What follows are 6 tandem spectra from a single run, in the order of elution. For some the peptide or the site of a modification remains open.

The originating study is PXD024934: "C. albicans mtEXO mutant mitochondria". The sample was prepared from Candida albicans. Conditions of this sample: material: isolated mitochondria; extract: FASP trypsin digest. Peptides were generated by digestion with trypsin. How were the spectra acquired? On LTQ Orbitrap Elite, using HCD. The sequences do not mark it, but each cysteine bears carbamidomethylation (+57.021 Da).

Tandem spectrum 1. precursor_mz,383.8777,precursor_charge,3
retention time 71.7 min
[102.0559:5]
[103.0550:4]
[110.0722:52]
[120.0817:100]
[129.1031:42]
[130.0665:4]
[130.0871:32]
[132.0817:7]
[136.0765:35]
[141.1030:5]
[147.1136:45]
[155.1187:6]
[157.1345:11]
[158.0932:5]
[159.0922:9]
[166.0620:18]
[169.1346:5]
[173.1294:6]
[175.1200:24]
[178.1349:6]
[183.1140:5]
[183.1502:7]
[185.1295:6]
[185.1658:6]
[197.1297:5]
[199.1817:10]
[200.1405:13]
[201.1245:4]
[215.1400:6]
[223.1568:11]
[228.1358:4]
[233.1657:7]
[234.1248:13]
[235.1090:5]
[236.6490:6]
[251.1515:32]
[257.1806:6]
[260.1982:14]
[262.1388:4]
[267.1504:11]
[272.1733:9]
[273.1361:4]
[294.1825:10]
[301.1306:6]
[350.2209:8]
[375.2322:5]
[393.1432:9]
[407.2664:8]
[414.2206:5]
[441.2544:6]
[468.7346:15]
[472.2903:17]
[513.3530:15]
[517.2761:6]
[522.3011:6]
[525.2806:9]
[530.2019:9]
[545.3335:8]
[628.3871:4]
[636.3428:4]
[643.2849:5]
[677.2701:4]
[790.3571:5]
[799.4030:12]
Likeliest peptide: VLHYNDFLK isolated at M+1
Estimated confidence: confident, 99%
Other possibilities: none
Theoretical neutral mass: 1147.6026 Da | Protein: Bifunctional glycerol-3-phosphate/glycerone-phosphate O-acyltransferase (SCT1, A0A1D8PJ38) | Taxon: Candida albicans | Residues the ladder does not order: N5-D6
Explained peaks:
110.0722 Imm-H
120.0817 Imm-F
129.1031 y1-H2O
130.0871 y1-NH3
136.0765 Imm-Y
147.1136 y1
185.1658 a2
223.1568 internal LH-CO
251.1515 internal LH
260.1982 y2
273.1361 internal HY-CO
301.1306 internal HY
350.2209 b3
393.1432 internal YND
407.2664 y3
468.7346 y7^2
525.2806 y8^2
530.2019 internal HYND
636.3428 y5
799.4030 y6

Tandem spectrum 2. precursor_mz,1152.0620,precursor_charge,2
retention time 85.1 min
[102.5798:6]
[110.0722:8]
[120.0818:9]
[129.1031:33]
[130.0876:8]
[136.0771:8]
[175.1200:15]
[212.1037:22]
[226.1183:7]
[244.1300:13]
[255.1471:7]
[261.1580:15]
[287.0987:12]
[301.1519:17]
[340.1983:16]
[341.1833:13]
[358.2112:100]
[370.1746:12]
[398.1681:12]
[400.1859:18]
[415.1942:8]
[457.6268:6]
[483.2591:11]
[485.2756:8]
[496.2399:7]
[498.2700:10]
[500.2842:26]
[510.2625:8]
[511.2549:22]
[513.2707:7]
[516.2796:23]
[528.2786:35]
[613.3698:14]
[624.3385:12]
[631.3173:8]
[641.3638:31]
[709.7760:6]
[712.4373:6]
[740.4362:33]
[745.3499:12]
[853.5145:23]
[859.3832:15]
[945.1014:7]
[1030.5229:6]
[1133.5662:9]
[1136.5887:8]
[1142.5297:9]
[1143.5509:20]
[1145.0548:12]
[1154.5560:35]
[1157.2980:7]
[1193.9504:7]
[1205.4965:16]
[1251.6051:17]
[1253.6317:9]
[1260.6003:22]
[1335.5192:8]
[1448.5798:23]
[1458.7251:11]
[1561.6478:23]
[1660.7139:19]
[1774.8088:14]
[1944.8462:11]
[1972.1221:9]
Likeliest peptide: KGDNIIVLNECWNNDGTPNK isolated at M+2
Estimated confidence: confident, 99%
Other possibilities: none
Theoretical neutral mass: 2300.0855 Da | Protein: Glutamine synthetase (GLN1, A0A1D8PSY1) | Taxon: Candida albicans | Residues the ladder does not order: K1-D3, N9-E10, C11-W12, N14-D15, G16-T17, N19-K20
Explained peaks:
129.1031 y1-H2O
130.0876 y1-NH3
212.1037 internal PN
244.1300 y2-NH3
261.1580 y2
287.0987 internal GDN
301.1519 b3
340.1983 y3-H2O
341.1833 y3-NH3
358.2112 y3
370.1746 internal GTPN
398.1681 b4-NH3
400.1859 internal GDNI
415.1942 b4
498.2700 y5-H2O
500.2842 a5
510.2625 b5-H2O
511.2549 b5-NH3
516.2796 y5
528.2786 b5
613.3698 a6
624.3385 b6-NH3
641.3638 b6
712.4373 a7
740.4362 b7
745.3499 y7
853.5145 b8
859.3832 y8
1142.5297 p-NH3^2
1205.4965 y10
1448.5798 y12
1561.6478 y13
1660.7139 y14

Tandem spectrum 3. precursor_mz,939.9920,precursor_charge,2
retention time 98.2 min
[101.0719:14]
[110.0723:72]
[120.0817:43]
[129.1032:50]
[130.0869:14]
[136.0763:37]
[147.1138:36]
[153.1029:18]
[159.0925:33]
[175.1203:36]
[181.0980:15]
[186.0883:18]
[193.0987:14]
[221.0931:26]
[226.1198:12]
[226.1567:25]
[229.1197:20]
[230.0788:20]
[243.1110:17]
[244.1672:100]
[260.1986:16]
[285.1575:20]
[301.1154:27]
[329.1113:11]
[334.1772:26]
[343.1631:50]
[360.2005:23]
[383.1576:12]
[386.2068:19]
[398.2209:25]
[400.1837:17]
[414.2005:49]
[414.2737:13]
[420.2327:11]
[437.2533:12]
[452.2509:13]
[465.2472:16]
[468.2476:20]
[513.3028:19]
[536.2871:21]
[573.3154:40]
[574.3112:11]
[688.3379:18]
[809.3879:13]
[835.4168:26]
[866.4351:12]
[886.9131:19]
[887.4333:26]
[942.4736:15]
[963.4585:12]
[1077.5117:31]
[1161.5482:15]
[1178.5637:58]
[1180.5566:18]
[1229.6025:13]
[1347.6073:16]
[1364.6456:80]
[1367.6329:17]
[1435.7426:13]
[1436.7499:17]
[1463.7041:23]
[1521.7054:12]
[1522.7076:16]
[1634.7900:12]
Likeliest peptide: LDVHALSELDQNDAIPK isolated at M+1
Estimated confidence: probable, 85%
Other possibilities: other - unlikely, 15%
Theoretical neutral mass: 1876.9531 Da | Protein: Alanine--tRNA ligase (ALA1, Q5A8K2) | Taxon: Candida albicans | Residues the ladder does not order: L1-D2, V3-H4, S7-I15
Explained peaks:
101.0719 Imm-Q
110.0723 Imm-H
129.1032 y1-H2O
130.0869 y1-NH3
147.1138 y1
226.1567 y2-H2O
229.1197 b2
244.1672 y2
301.1154 internal NDA
414.2005 internal NDAI
437.2533 a4
465.2472 b4
536.2871 b5
809.3879 b15-NH3^2
866.4351 b16^2
1229.6025 y11
1634.7900 b15

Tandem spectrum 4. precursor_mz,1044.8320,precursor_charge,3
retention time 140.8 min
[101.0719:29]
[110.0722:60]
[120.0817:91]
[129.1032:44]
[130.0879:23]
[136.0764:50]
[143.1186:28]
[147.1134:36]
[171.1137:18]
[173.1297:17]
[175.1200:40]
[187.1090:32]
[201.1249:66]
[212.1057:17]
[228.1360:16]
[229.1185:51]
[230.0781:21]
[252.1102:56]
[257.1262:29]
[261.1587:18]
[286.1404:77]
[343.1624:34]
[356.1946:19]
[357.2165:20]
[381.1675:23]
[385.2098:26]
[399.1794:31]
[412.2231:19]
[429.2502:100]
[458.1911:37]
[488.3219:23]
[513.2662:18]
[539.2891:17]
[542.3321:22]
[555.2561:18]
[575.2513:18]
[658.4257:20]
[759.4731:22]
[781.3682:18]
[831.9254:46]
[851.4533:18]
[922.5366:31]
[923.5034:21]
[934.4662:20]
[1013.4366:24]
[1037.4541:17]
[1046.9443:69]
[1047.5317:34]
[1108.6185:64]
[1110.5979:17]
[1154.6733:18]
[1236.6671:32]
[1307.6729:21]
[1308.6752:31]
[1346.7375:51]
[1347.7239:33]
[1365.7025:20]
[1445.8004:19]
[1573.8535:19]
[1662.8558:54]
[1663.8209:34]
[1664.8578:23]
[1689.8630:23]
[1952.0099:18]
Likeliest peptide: DLNDITGFDGTTSMPNSGAQGEYTGLSLIR isolated at M+2
Estimated confidence: probable, 90%
Other possibilities: none
Theoretical neutral mass: 3129.4561 Da | Protein: Glycine cleavage system P protein (GCV2, A0A1D8PE97) | Taxon: Candida albicans | Residues the ladder does not order: D1-L2, I5-M14, P15-A19, G21-E22, G25-L26, S27-I29
Explained peaks:
101.0719 Imm-Q
120.0817 Imm-F
136.0764 Imm-Y
175.1200 y1
201.1249 a2
229.1185 b2
257.1262 internal GAQ
343.1624 b3
458.1911 b4
488.3219 y4
555.2561 internal PNSGAQ
658.4257 y6
759.4731 y7
831.9254 y16^2
922.5366 y8
1108.6185 y10
1236.6671 y11
1662.8558 y16

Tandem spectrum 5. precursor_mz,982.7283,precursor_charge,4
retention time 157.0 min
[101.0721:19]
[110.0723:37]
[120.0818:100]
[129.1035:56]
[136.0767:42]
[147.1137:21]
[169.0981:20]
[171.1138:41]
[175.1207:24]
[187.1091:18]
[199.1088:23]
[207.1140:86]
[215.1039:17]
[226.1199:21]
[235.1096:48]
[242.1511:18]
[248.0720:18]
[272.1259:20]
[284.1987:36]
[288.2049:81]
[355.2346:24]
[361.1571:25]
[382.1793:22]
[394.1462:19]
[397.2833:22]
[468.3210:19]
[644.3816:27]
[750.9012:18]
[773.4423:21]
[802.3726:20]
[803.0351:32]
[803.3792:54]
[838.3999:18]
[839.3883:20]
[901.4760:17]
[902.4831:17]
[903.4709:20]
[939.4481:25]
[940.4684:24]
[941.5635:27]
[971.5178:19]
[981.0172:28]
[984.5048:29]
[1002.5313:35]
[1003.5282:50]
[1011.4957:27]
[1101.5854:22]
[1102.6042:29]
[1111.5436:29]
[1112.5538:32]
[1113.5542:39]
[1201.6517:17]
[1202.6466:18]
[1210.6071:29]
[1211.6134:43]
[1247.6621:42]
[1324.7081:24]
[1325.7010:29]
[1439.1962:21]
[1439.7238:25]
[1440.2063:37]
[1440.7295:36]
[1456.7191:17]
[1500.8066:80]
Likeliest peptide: SFFMDFKPTDNEEGNDIYNSIETYKPLDSVIGIK isolated at M+1
Estimated confidence: possible, 50%
Other possibilities: other - possible, 50%
Explained peaks:
120.0818 Imm-F
129.1035 y1-H2O
136.0767 Imm-Y
147.1137 y1
207.1140 a2
235.1096 b2
382.1793 b3
941.5635 y9

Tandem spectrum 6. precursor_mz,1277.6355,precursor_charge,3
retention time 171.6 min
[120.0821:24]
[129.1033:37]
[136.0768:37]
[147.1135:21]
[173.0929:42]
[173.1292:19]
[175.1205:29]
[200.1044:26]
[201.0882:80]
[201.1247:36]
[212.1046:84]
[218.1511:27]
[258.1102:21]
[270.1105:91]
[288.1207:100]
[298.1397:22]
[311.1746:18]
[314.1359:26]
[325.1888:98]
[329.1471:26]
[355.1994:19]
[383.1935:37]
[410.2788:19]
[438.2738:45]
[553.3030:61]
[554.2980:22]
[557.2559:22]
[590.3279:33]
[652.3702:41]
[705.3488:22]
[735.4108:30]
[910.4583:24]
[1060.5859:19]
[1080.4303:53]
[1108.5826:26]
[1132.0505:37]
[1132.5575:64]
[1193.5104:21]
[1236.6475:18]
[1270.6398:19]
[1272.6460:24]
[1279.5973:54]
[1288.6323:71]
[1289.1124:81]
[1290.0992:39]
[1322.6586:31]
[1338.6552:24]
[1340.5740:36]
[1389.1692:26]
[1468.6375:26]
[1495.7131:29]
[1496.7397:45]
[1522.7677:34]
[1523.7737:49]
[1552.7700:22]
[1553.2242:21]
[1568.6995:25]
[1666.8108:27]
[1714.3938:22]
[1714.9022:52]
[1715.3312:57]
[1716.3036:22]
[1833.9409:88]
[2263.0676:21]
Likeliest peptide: AESLPNLIDVTVPTDPLKEEVVQ[+0.9840]FINCQSEEDAK isolated at M+2
Estimated confidence: possible, 50%
Other possibilities: AESLPN[+0.9840]LIDVTVPTDPLKEEVVQFINCQSEEDAK isolated at M+2 - unlikely, 35%; other - unlikely, 15%
Protein: serine--tRNA ligase (CAALFM_C600390WA, Q59RK3) | Taxon: Candida albicans
Explained peaks (top candidate):
120.0821 Imm-F
129.1033 y1-H2O
147.1135 y1
173.0929 a2
201.0882 b2
201.1247 y2-NH3
218.1511 y2
270.1105 b3-H2O
288.1207 b3
314.1359 internal PTD
325.1888 internal LPN
383.1935 b4-H2O
438.2738 internal LPNL
553.3030 internal PNLID
652.3702 internal PNLIDV
1080.4303 y9
1132.5575 y19^2
1193.5104 y10
1236.6475 b23-NH3^2
1289.1124 y22^2
1338.6552 y23^2
1389.1692 y24^2
1552.7700 y27^2
1568.6995 y13